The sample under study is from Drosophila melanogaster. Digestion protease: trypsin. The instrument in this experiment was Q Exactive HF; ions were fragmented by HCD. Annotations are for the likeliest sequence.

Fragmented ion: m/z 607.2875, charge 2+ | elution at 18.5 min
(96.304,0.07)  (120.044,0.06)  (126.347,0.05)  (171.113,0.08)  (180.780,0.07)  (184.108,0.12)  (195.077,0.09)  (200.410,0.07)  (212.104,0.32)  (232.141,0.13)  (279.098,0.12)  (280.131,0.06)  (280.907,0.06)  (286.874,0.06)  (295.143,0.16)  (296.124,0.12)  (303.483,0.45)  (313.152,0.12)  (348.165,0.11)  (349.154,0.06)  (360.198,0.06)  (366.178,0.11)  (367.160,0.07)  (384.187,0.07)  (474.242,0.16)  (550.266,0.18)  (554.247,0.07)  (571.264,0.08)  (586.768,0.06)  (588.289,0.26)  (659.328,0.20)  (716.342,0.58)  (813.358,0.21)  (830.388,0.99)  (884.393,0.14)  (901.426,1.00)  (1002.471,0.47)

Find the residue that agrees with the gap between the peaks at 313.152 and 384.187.
Observed 71.035, residue mass 71.037, matched to alanine (A).

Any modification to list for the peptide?
Nope.

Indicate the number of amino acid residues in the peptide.
12 residues long.

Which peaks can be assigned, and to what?
901.426 [y9+]; 830.388 [y8+]; 716.342 [y7+]; 1002.471 [y10+]; 212.104 [b2+]; 588.289 [y5+]; 813.358 [y8-NH3+]; 659.328 [y6+]; 550.266 [y11++]; 295.143 [b3-H2O+]; 474.242 [y4+]; 884.393 [y9-NH3+]; 232.141 [y2+]; 296.124 [b3-NH3+]; 184.108 [a2+]; 313.152 [b3+]; 366.178 [b4-H2O+]; 195.077 [b2-NH3+]; 571.264 [y5-NH3+]; 367.160 [b4-NH3+]; 384.187 [b4+]; 360.198 [y3+]

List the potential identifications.
NPTANGANNQGR, probability 0.99

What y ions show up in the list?
y2, y3, y4, y5, y6, y7, y8, y9, y10 and y11.